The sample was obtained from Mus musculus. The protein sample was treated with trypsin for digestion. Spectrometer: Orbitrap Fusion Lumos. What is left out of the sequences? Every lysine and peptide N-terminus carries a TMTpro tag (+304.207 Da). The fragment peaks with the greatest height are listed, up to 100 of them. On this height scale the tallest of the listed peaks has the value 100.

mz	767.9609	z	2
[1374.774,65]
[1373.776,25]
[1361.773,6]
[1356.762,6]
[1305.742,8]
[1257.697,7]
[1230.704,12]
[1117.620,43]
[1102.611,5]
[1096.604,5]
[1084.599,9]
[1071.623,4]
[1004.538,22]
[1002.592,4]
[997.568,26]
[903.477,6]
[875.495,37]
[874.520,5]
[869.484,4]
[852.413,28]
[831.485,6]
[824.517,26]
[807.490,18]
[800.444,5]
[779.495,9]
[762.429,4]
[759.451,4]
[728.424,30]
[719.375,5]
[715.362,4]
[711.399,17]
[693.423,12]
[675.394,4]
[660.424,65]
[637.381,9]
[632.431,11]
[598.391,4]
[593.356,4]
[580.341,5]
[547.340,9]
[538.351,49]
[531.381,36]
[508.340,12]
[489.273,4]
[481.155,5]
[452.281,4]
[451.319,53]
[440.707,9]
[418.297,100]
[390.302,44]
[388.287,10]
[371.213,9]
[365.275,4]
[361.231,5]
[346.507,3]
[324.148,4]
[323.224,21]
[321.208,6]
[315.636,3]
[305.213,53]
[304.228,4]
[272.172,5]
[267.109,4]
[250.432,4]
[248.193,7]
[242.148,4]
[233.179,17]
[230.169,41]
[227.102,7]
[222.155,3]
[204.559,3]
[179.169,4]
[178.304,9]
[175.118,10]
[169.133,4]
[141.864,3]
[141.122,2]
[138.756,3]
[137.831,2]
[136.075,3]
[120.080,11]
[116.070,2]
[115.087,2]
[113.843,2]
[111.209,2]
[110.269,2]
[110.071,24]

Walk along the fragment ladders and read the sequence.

The 2+ precursor at m/z 767.9609 corresponds to a neutral mass of 1533.907 Da.

Reading from the C-terminal end, the y series starts at water plus a proton (19.018):
y1 451.319: +432.301 = K(+304.21)
y2 538.351: +87.032 = S
y3 728.424: +190.073 = W(+3.99)
y4 875.495: +147.071 = F
y5 1004.538: +129.043 = E
y6 1117.620: +113.082 = L/I
Gap between the last y ion and the whole peptide (MH+): 417.29 = L/I with the terminal +304.21

b series, N-terminal residue first, counted from a proton (1.007):
b1 418.297: +417.290 = L/I with the terminal +304.21
b2 531.381: +113.084 = L/I
b3 660.424: +129.043 = E
b4 807.490: +147.066 = F
b5 997.568: +190.078 = W(+3.99)
b6 1084.599: +87.031 = S
Going from the last b ion to the whole peptide (MH+ minus water): 432.30 = K(+304.21)

Sequence matched: ILEFW(+3.99)SK (theoretical mass 1533.905 Da). Telling L from I takes more than these masses.

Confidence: strong
Identified fragments:
418.30: b1
660.42: b3
451.32: y1
305.21: cleaved tag
538.35: y2
390.30: a1
1117.62: y6
875.50: y4
531.38: b2
728.42: y3
997.57: b5
1004.54: y5
807.49: b4
711.40: y3-NH3
632.43: a3
120.08: imm F
1084.60: b6
779.50: a4
759.45: precursor-NH3^2